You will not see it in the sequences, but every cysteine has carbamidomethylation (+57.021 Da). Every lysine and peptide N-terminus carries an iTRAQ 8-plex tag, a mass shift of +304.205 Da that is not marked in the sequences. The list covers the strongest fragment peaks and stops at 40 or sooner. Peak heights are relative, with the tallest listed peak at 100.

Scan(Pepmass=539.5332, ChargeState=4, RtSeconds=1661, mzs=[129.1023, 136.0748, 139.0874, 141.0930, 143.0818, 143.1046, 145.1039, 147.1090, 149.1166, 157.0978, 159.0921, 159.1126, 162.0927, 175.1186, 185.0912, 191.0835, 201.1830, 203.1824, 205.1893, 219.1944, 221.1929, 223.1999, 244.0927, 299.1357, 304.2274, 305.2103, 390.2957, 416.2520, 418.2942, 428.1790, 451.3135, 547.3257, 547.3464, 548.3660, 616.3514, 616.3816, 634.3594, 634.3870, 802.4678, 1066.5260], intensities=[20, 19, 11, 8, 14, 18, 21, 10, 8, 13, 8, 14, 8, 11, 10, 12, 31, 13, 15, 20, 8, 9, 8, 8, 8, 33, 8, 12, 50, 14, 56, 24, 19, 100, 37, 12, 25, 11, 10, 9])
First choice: LESVSMDPSNENPK (90%)
Calculated monoisotopic mass: 2154.1088 Da; Precursor error: -2.4 ppm; Explained intensity: 50%; Bonds covered: 6 of 13; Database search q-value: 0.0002; Source protein: RNA helicase (DNAI3, A0ABI7X8E1); Species: Felis catus; Neutral mass: 2154.104 Da; Order not fixed by the main ion series: V4-D7, P8-N12
Peak labels: y1 at 451.31, y2 at 548.37, b1 at 418.29, b2 at 547.33, b3 at 634.36, b7 at 1066.53, b3-H2O at 616.35, b5-H2O at 802.47, a1 at 390.30, int PS at 185.09, int NE at 244.09, whole tag at 305.21

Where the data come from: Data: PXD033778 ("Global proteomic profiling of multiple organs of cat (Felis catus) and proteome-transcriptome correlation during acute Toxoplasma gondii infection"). The sample derives from Felis catus. Recorded for this sample: time: 7 days post-infection. Peptides were generated by digestion with trypsin. The peptides were measured on TripleTOF 5600.